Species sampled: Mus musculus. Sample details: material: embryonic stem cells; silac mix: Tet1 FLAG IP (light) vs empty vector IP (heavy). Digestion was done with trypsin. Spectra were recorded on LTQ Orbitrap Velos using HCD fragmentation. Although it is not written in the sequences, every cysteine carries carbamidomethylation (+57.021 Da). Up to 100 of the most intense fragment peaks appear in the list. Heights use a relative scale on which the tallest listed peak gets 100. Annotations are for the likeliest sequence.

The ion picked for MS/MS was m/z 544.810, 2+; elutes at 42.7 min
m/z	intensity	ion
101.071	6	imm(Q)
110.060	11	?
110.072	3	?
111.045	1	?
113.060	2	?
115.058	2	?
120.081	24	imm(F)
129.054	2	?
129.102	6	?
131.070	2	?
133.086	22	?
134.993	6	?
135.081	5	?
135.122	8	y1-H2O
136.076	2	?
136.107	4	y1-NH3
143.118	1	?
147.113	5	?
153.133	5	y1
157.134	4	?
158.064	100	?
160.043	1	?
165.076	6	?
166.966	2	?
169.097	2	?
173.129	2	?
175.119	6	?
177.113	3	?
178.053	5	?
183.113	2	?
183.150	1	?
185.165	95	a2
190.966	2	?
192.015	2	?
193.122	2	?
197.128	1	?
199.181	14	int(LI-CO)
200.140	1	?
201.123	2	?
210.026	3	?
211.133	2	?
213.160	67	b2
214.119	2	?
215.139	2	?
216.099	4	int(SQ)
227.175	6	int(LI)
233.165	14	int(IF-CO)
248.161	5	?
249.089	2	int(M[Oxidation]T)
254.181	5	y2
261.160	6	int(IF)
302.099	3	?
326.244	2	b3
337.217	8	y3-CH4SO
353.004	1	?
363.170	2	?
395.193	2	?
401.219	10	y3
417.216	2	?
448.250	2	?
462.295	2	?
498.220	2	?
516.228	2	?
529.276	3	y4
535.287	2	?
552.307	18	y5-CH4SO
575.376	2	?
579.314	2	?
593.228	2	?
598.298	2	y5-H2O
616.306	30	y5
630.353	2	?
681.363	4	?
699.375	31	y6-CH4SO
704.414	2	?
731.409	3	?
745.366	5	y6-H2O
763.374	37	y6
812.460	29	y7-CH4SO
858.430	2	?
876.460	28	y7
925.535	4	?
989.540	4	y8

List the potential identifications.
VLIFSQM[Oxidation]TK[Label:13C(6)] - 0.99

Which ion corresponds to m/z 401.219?
That peak, m/z 401.219, is y3: the last 3 residues (MTK), charge 1+.

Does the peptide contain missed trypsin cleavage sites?
None were missed.

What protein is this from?
Chromodomain-helicase-DNA-binding protein 5 (Chd5, A2A8L1), residues 1045 to 1053 (other genes whose proteins hold it: 2).